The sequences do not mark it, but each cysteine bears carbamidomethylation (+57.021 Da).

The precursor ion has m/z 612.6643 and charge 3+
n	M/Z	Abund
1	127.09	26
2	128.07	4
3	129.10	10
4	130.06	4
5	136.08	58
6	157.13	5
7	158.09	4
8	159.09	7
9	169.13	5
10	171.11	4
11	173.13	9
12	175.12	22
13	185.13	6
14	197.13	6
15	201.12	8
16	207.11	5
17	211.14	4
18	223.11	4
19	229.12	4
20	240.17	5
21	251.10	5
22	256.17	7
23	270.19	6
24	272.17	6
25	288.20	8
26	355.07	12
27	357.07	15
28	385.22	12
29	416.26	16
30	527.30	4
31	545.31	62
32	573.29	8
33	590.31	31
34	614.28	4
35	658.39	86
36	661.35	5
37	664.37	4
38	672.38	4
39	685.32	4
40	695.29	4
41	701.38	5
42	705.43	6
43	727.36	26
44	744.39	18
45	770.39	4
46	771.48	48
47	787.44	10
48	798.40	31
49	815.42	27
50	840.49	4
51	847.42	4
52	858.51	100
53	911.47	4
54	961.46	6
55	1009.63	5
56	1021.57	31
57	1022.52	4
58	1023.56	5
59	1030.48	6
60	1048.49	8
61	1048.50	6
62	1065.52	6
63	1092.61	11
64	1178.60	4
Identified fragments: y1 +R 175.12, y2 +L 288.20, y3 +Q 416.26, y4 +E 545.31, y5 +L 658.39, y6 +L 771.48, y7 +S 858.51, y8 +Y 1021.57, y9 +A 1092.61, b2 +IR 270.19, b6 744.39, b7 +A 815.42, b9 +YS 1065.52, b10 +L 1178.60, y1-NH3 158.09, y4-H2O 527.30, y7-H2O 840.49, b2-NH3^2 127.09, b6-NH3 727.36, b7-NH3 798.40, b8-NH3 961.46, b9-NH3 1048.49, int. SL-CO 173.13, int. SL 201.12, int. YS-CO 223.11, int. YS 251.10, immonium Y 136.08
Ranking:
#1 IRNGM(ox)K(fo)AYSLLEQLR	90%
Molecular formula: C79H134N24O24S
Calculated mass: 1834.9724 Da
Matched intensity: 72%
Bond coverage: 10 of 14
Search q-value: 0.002
Neutral mass: 1834.971 Da
Residues whose order the peaks leave open: I1-R2, N3-K6

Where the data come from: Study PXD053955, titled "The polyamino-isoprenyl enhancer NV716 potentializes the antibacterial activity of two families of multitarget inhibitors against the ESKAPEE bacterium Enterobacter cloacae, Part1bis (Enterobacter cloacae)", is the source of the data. Species of origin: Enterobacter cloacae. Conditions of this sample: strain: ATCC 23355; material: cell lysate; extract: streptavidin enrichment of click-labelled proteins. The protein sample was treated with trypsin for digestion. Data acquired on Q Exactive Plus. Peaks come from MaxQuant's processed lists, in which most multiply charged fragments are given as 1+.